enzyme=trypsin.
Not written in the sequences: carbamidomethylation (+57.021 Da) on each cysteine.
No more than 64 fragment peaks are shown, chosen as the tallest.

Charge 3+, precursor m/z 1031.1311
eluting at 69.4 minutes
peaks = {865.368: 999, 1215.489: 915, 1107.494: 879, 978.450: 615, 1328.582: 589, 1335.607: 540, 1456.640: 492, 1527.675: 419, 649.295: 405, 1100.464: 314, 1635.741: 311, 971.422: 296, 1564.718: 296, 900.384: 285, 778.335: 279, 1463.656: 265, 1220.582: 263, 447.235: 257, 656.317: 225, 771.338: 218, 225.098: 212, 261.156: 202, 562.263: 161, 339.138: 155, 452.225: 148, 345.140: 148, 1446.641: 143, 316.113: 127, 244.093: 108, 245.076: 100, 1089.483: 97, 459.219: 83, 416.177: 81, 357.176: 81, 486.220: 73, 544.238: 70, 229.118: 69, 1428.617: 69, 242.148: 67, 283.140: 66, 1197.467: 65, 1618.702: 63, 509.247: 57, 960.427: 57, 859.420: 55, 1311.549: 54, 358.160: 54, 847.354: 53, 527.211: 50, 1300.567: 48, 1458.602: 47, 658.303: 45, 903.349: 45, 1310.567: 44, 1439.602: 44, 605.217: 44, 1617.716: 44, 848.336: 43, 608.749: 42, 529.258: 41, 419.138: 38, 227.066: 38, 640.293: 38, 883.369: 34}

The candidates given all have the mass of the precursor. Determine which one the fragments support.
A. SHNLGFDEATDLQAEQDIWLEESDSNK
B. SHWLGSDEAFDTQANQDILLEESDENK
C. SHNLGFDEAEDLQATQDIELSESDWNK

Answer C: SHNLGFDEAEDLQATQDIELSESDWNK. Matching b and y ions: 16 for A, 2 for B and 27 for C.

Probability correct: 99%
Fragment annotation: 225.098 -> b(2), 227.066 -> DE-18 internal, 229.118 -> DL internal, 242.148 -> LQ internal, 244.093 -> QD internal, 245.076 -> DE internal, 261.156 -> y(2), 316.113 -> DEA internal, 339.138 -> b(3), 345.140 -> TQD internal, 357.176 -> DLQ internal, 358.160 -> EDL internal, 416.177 -> ATQD internal, 419.138 -> SESD internal, 447.235 -> y(3), 452.225 -> b(4), 486.220 -> b(9)(2+), 509.247 -> b(5), 562.263 -> y(4), 649.295 -> y(5), 656.317 -> b(6), 771.338 -> b(7), 778.335 -> y(6), 847.354 -> y(7)-18, 848.336 -> y(7)-17, 865.368 -> y(7), 883.369 -> b(8)-17, 900.384 -> b(8), 971.422 -> b(9), 978.450 -> y(8), 1089.483 -> y(9)-18, 1100.464 -> b(10), 1107.494 -> y(9), 1197.467 -> b(11)-18, 1215.489 -> b(11), 1220.582 -> y(10), 1310.567 -> b(12)-18, 1311.549 -> b(12)-17, 1328.582 -> b(12), 1335.607 -> y(11), 1439.602 -> b(13)-17, 1446.641 -> y(12)-17, 1456.640 -> b(13), 1463.656 -> y(12), 1527.675 -> b(14), 1564.718 -> y(13), 1635.741 -> y(14)